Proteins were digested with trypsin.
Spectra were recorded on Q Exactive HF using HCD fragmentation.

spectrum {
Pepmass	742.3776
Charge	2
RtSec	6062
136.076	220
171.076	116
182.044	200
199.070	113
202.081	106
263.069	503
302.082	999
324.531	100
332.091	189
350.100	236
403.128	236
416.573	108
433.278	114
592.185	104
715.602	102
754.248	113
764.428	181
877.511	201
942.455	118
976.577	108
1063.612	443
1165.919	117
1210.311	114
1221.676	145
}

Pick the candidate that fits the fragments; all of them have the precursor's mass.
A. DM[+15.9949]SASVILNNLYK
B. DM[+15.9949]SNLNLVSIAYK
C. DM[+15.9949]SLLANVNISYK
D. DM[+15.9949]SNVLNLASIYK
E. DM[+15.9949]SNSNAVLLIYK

Which one? A, DM[+15.9949]SASVILNNLYK.

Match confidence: 0.99
Explained peaks: 764.428 = y6, 877.511 = y7, 976.577 = y8, 1063.612 = y9, 1221.676 = y11, 263.069 = b2, 350.100 = b3, 199.070 = b2-CH4SO, 332.091 = b3-H2O, 403.128 = b4-H2O, 136.076 = immonium Y